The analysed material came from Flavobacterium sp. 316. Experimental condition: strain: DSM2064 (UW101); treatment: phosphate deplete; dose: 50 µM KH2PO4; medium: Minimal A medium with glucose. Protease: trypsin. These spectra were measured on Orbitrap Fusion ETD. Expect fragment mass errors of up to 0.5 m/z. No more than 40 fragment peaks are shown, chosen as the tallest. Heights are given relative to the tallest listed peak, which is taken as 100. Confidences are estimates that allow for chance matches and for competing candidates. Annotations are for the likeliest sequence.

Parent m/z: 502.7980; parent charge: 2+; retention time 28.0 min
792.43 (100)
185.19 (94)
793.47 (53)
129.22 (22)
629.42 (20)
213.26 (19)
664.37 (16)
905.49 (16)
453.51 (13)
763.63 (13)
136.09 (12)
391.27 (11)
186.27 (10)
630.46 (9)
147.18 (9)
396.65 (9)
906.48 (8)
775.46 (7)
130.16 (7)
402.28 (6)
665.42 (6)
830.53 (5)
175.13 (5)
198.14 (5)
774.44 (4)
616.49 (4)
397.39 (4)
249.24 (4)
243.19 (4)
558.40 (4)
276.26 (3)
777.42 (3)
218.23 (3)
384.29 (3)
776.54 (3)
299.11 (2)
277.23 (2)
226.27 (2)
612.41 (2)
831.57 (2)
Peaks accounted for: {"147.18": "y1", "218.23": "y2", "402.28": "y4", "558.40": "y5", "629.42": "y6", "792.43": "y7", "396.65": "y7^2", "905.49": "y8", "453.51": "y8^2", "213.26": "b2", "129.22": "y1-H2O", "384.29": "y4-H2O", "612.41": "y6-NH3", "774.44": "y7-H2O", "775.46": "y7-NH3", "185.19": "a2", "830.53": "a8", "136.09": "Imm-Y", "630.46": "y6 13C", "776.54": "y7-NH3 13C", "793.47": "y7 13C", "906.48": "y8 13C"}
Possible sequences:
1. VLYARPSAK (99%)
PTMs: none; Error: -0.0 ppm; Protein match: Asparagine synthetase B (NU08_3385, A0A444VV85); Position in protein: 57-65; Observed mass: 1003.581 Da